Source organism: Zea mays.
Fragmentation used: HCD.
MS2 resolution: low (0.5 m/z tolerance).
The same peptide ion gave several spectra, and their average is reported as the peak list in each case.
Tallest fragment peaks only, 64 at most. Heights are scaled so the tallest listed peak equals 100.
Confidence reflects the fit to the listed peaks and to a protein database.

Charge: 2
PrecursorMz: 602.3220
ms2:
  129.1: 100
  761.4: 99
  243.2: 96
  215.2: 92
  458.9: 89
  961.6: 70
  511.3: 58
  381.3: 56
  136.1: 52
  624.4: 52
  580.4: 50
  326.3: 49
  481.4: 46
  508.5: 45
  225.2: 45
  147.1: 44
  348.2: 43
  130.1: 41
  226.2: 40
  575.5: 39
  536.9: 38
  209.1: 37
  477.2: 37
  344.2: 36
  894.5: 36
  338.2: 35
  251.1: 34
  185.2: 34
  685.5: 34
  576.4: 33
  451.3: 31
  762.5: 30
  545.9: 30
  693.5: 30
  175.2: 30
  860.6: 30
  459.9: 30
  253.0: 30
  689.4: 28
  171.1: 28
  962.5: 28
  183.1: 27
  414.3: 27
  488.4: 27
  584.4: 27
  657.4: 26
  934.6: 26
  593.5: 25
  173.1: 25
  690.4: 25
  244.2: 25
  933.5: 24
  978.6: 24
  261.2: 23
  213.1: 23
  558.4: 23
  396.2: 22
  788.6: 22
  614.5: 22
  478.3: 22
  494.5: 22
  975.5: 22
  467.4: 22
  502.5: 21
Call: LETVHLYSNK, 99%
Modified residues: none
Chemical formula: C54H86N14O17
Theoretical neutral mass: 1202.6295 Da
Intensity explained: 49%
Order not shown by the fragments: none
Peak labels:
y(1)-H2O	129.1
Y immonium	136.1
y(1)	147.1
a(2)	215.2
b(2)-H2O	225.2
b(2)	243.2
y(2)	261.2
b(3)-H2O	326.3
b(3)	344.2
y(3)	348.2
y(6)++	381.3
y(8)++	481.4
y(4)	511.3
y(9)++	545.9
b(5)	580.4
p-H2O++	593.5
y(5)	624.4
b(6)	693.5
y(6)	761.4
y(6) iso1	762.5
y(7)	860.6
y(8)	961.6
y(8) iso1	962.5